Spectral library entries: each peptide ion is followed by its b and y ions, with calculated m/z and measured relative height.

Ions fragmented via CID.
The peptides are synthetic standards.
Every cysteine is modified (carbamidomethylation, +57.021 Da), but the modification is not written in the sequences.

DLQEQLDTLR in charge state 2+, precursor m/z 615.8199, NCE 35
175.119:5% "y1"
229.118:15% "b2"
288.203:18% "y2"
309.184:1% "y5^2"
357.177:23% "b3"
373.214:2% "y6^2"
389.251:62% "y3"
486.219:38% "b4"
504.278:97% "y4"
558.306:9% "y9^2"
614.278:1% "b5"
617.362:2% "y5"
727.362:66% "b6"
745.420:57% "y6"
842.389:30% "b7"
874.463:100% "y7"
943.437:18% "b8"
1002.521:25% "y8"
1056.521:23% "b9"
1115.605:1% "y9"

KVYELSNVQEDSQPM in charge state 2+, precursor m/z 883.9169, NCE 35
247.111:4% "y2"
375.170:1% "y3"
391.234:1% "b3"
462.202:1% "y4"
467.256:1% "b8^2"
520.277:3% "b4"
531.285:1% "b9^2"
577.229:1% "y5"
595.806:1% "b10^2"
633.361:12% "b5"
653.320:2% "b11^2"
696.836:3% "b12^2"
706.271:4% "y6"
720.393:6% "b6"
760.865:11% "b13^2"
809.391:5% "b14^2"
834.330:27% "y7"
834.436:27% "b7"
933.398:35% "y8"
933.504:35% "b8"
1047.441:2% "y9"
1061.563:12% "b9"
1134.473:8% "y10"
1190.605:9% "b10"
1247.557:3% "y11"
1305.632:6% "b11"
1376.600:2% "y12"
1392.664:5% "b12"
1520.723:100% "b13"
1539.663:2% "y13"
1638.732:1% "y14"

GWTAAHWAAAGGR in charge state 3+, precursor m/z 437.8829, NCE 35
145.085:1% "y3^2"
175.119:2% "y1"
180.603:2% "y4^2"
216.122:18% "y5^2"
232.140:3% "y2"
244.108:36% "b2"
251.640:2% "y6^2"
289.162:35% "y3"
344.680:7% "y7^2"
345.156:13% "b3"
360.199:27% "y4"
405.688:26% "b7^2"
413.209:7% "y8^2"
416.193:9% "b4"
431.236:40% "y5"
441.206:1% "b8^2"
448.728:24% "y9^2"
476.725:39% "b9^2"
484.246:42% "y10^2"
487.230:1% "b5"
502.273:8% "y6"
512.243:71% "b10^2"
534.770:100% "y11^2"
540.754:5% "b11^2"
569.265:4% "b12^2"
624.289:2% "b6"
627.810:1% "y12^2"
688.353:1% "y7"
810.368:1% "b7"
881.405:4% "b8"
952.442:1% "b9"

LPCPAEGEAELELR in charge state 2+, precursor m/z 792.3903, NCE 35
288.203:8% "y2"
371.175:20% "b3"
417.246:4% "y3"
430.230:1% "y7^2"
468.228:1% "b4"
523.262:1% "y9^2"
530.330:11% "y4"
539.265:2% "b5"
558.780:1% "y10^2"
607.307:12% "y11^2"
659.372:5% "y5"
668.307:9% "b6"
687.322:86% "y12^2"
725.329:1% "b7"
730.409:13% "y6"
735.848:53% "y13^2"
854.371:4% "b8"
859.452:5% "y7"
916.473:40% "y8"
925.408:1% "b9"
1045.516:15% "y9"
1054.451:6% "b10"
1116.553:8% "y10"
1167.535:2% "b11"
1213.606:100% "y11"
1296.578:8% "b12"
1373.637:19% "y12"
1409.662:1% "b13"
1470.689:1% "y13"

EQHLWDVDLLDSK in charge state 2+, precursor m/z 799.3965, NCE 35
234.145:8% "y2"
258.108:2% "b2"
349.172:12% "y3"
395.167:13% "b3"
395.221:13% "y7^2"
405.182:1% "b6^2"
452.735:2% "y8^2"
462.256:16% "y4"
508.251:21% "b4"
512.230:2% "b8^2"
575.340:26% "y5"
602.316:1% "y10^2"
625.314:1% "b10^2"
670.846:82% "y11^2"
690.367:19% "y6"
694.331:11% "b5"
726.344:16% "b12^2"
734.875:13% "y12^2"
789.435:32% "y7"
809.358:9% "b6"
904.462:44% "y8"
908.426:10% "b7"
1023.453:15% "b8"
1090.542:100% "y9"
1136.537:6% "b9"
1203.626:31% "y10"
1249.621:8% "b10"
1340.684:10% "y11"
1364.648:19% "b11"
1451.680:3% "b12"
1468.743:1% "y12"

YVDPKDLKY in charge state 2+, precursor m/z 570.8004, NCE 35
182.081:5% "y1"
263.139:40% "b2"
302.160:1% "b5^2"
310.176:6% "y2"
333.695:1% "y5^2"
378.166:59% "b3"
382.221:33% "y6^2"
423.260:77% "y3"
439.735:22% "y7^2"
475.219:1% "b4"
480.263:31% "b8^2"
489.269:21% "y8^2"
538.287:8% "y4"
603.314:2% "b5"
666.382:2% "y5"
718.341:100% "b6"
763.435:97% "y6"
831.425:24% "b7"
878.462:56% "y7"
959.520:13% "b8"
977.530:3% "y8"

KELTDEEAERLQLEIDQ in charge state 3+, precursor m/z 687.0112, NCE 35
258.145:1% "b2"
262.103:9% "y2"
294.155:1% "b5^2"
371.229:1% "b3"
375.187:4% "y3"
423.198:1% "b7^2"
472.277:1% "b4"
504.230:4% "y4"
507.783:1% "y8^2"
523.238:1% "b9^2"
572.304:1% "y9^2"
587.304:1% "b5"
601.288:5% "b10^2"
607.822:1% "y10^2"
617.314:5% "y5"
657.830:6% "b11^2"
672.344:3% "y11^2"
716.346:1% "b6"
721.860:24% "b12^2"
736.865:1% "y12^2"
745.373:2% "y6"
778.402:25% "b13^2"
794.378:1% "y13^2"
842.923:50% "b14^2"
844.902:4% "y14^2"
845.389:1% "b7"
858.457:2% "y7"
899.465:100% "b15^2"
901.444:8% "y15^2"
916.426:1% "b8"
956.979:62% "b16^2"
965.966:2% "y16^2"
1014.558:1% "y8"
1045.468:1% "b9"
1143.600:1% "y9"
1201.570:1% "b10"
1214.638:1% "y10"
1314.654:1% "b11"

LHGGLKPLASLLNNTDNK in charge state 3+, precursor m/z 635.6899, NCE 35
183.100:1% "b4^2"
239.119:1% "y4^2"
239.642:1% "b5^2"
251.150:17% "b2"
261.156:6% "y2"
296.140:1% "y5^2"
303.690:1% "b6^2"
308.172:1% "b3"
352.216:1% "b7^2"
353.162:2% "y6^2"
365.193:1% "b4"
376.183:3% "y3"
408.758:2% "b8^2"
409.704:2% "y7^2"
444.277:5% "b9^2"
466.246:2% "y8^2"
477.230:3% "y4"
478.277:7% "b5"
487.793:5% "b10^2"
544.335:29% "b11^2"
591.273:5% "y5"
600.877:16% "b12^2"
601.822:11% "y11^2"
606.372:5% "b6"
650.349:2% "y12^2"
657.898:4% "b13^2"
703.425:1% "b7"
705.316:30% "y6"
714.920:6% "b14^2"
765.444:4% "b15^2"
770.938:1% "y14^2"
799.449:5% "y15^2"
816.509:2% "b8"
818.400:32% "y7"
822.957:18% "b16^2"
827.960:100% "y16^2"
879.979:7% "b17^2"
887.546:3% "b9"
896.489:1% "y17^2"
931.484:4% "y8"
974.578:2% "b10"
1018.516:6% "y9"
1087.662:2% "b11"
1089.553:3% "y10"
1200.746:1% "b12"
1202.638:1% "y11"
1299.690:3% "y12"
1314.789:1% "b13"

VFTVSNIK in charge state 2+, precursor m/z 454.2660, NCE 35
147.113:1% "y1"
247.144:44% "b2"
260.197:1% "y2"
331.198:1% "y6^2"
348.192:7% "b3"
374.240:1% "y3"
404.732:2% "y7^2"
447.260:1% "b4"
461.272:6% "y4"
534.292:1% "b5"
560.340:14% "y5"
648.335:1% "b6"
661.388:100% "y6"
761.419:1% "b7"
808.456:3% "y7"

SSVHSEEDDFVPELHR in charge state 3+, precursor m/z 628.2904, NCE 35
206.103:1% "b4^2"
213.135:1% "y3^2"
249.619:1% "b5^2"
274.140:1% "b3"
312.178:2% "y2"
314.140:1% "b6^2"
326.182:31% "y5^2"
375.716:4% "y6^2"
411.199:1% "b4"
425.262:7% "y3"
436.175:1% "b8^2"
449.251:4% "y7^2"
493.689:4% "b9^2"
498.231:1% "b5"
506.764:5% "y8^2"
554.305:8% "y4"
564.278:2% "y9^2"
567.223:22% "b10^2"
616.757:17% "b11^2"
628.799:1% "y10^2"
651.357:100% "y5"
665.283:1% "b12^2"
693.320:1% "y11^2"
729.805:1% "b13^2"
736.836:6% "y12^2"
750.426:5% "y6"
756.316:2% "b7"
786.347:1% "b14^2"
805.366:4% "y13^2"
854.876:4% "b15^2"
854.900:4% "y14^2"
871.343:4% "b8"
897.494:1% "y7"
898.416:1% "y15^2"
986.370:8% "b9"
1012.521:1% "y8"
1127.548:1% "y9"
1133.438:24% "b10"
1232.507:14% "b11"
1256.591:1% "y10"
1458.602:1% "b13"
1571.686:1% "b14"

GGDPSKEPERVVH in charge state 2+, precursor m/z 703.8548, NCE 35
230.077:1% "b3"
255.145:1% "y2"
327.130:1% "b4"
336.153:1% "b7^2"
354.214:1% "y3"
368.709:1% "y6^2"
414.162:2% "b5"
433.230:1% "y7^2"
449.201:1% "b9^2"
497.277:3% "y8^2"
510.315:3% "y4"
527.252:1% "b10^2"
540.793:2% "y9^2"
542.257:2% "b6"
576.786:2% "b11^2"
589.320:100% "y10^2"
626.320:13% "b12^2"
639.357:1% "y5"
646.833:3% "y11^2"
671.299:19% "b7"
675.344:1% "y12^2"
736.410:29% "y6"
768.352:1% "b8"
865.453:12% "y7"
897.395:1% "b9"
993.548:2% "y8"
1053.496:1% "b10"
1080.580:1% "y9"
1152.564:3% "b11"
1177.632:1% "y10"
1251.633:19% "b12"
1292.659:1% "y11"

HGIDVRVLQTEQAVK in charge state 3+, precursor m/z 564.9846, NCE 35
195.088:2% "b2"
212.103:1% "b4^2"
246.181:1% "y2"
287.663:1% "y5^2"
308.172:1% "b3"
317.218:1% "y3"
338.187:1% "y6^2"
339.688:1% "b6^2"
389.222:1% "b7^2"
402.217:1% "y7^2"
423.199:31% "b4"
445.277:2% "y4"
445.764:2% "b8^2"
508.293:1% "y9^2"
509.793:1% "b9^2"
522.267:1% "b5"
560.317:1% "b10^2"
574.320:1% "y5"
586.343:1% "y10^2"
624.838:4% "b11^2"
635.878:100% "y11^2"
675.367:1% "y6"
678.368:1% "b6"
688.868:4% "b12^2"
693.391:4% "y12^2"
724.386:16% "b13^2"
749.933:8% "y13^2"
773.920:7% "b14^2"
777.437:1% "b7"
778.444:23% "y14^2"
803.426:1% "y7"
890.521:1% "b8"
916.510:1% "y8"
1015.578:1% "y9"
1018.579:1% "b9"
1119.627:1% "b10"
1171.679:1% "y10"
1248.670:1% "b11"
1270.748:1% "y11"

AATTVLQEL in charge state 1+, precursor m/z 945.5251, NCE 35
345.177:1% "b4"
389.203:6% "y3"
444.245:14% "b5"
502.287:13% "y4"
557.329:21% "b6"
601.356:8% "y5"
685.388:38% "b7"
702.403:6% "y6"
803.451:10% "y7"
814.430:100% "b8"
874.488:1% "y8"

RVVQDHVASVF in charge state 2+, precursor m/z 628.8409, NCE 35
256.177:1% "b2"
265.155:3% "y2"
330.179:1% "y6^2"
352.187:1% "y3"
355.245:3% "b3"
368.198:36% "b6^2"
417.733:53% "b7^2"
423.224:4% "y4"
451.722:1% "y8^2"
453.251:100% "b8^2"
483.304:7% "b4"
496.767:81% "b9^2"
501.256:1% "y9^2"
522.292:2% "y5"
546.301:33% "b10^2"
550.790:1% "y10^2"
598.331:14% "b5"
659.351:5% "y6"
735.390:23% "b6"
774.378:2% "y7"
834.458:30% "b7"
902.437:1% "y8"
905.495:15% "b8"
992.527:3% "b9"
1001.505:1% "y9"
1091.596:1% "b10"
1100.573:1% "y10"